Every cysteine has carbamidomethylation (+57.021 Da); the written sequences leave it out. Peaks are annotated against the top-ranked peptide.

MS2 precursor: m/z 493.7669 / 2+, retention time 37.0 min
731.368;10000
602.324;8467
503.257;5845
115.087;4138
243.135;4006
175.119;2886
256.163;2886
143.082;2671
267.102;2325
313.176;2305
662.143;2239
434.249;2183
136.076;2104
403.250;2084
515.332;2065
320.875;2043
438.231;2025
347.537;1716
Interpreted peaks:
731.368	y6
602.324	y5
503.257	y4
115.087	a2
243.135	internal LE
175.119	y1
256.163	b3
143.082	b2
Plausible peptides:
1) AALEVAEQR [0.99]
Modified residues: none | Protein: Small ribosomal subunit protein uS4 (rpsD, A0A191W6K0) | Protein's organism: Vibrio anguillarum | Measured neutral mass: 985.519 Da | Residues the ladder does not order: A6-Q8

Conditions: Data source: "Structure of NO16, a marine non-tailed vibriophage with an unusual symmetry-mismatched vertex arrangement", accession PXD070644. The study covers Vibrio anguillarum and Elsinorevirus NO16. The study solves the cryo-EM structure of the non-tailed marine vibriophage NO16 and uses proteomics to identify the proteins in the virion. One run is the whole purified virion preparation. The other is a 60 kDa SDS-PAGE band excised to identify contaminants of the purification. Digestion of the proteins employed trypsin. The fragmentation method was HCD, and the measurements were made on Orbitrap Exploris 240.